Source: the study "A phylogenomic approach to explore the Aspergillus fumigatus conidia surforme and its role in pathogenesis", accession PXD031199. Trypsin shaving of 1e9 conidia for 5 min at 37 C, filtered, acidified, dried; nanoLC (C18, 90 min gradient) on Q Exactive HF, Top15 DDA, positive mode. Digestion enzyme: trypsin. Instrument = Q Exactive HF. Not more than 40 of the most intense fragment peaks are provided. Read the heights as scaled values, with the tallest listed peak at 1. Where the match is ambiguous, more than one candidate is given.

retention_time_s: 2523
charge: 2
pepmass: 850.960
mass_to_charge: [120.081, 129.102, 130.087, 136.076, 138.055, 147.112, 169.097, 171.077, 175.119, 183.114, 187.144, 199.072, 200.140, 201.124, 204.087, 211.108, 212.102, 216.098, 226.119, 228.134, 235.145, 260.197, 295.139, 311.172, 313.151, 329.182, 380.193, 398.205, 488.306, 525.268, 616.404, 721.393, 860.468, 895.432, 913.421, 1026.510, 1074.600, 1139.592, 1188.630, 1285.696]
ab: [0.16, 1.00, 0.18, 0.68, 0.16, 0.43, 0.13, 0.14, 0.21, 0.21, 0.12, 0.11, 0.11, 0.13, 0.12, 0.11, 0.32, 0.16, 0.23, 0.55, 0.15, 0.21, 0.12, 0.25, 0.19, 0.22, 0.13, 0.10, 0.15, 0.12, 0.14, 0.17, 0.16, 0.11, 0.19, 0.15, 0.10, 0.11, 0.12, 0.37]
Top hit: LNTSPNTIEDKDILK (confident)
Mods: none | Chemical formula: C73H125N19O27 | Matched intensity: 52% | Bonds covered: 9 of 14 | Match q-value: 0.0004 | Neutral mass: 1699.905 Da | Order not fixed by the main ion series: L1-N2, P5-N6, T7-I8, E9-D10, D12-I13
Peak identities:
129.10,y1-H2O
130.09,y1-NH3
147.11,y1
200.14,a2
211.11,b2-NH3
228.13,b2
260.20,y2
295.14,internal-PNT-H2O
311.17,b3-H2O
313.15,internal-PNT
329.18,b3
398.21,b4-H2O
488.31,y4
616.40,y5
860.47,y7
1074.60,y9
1285.70,y11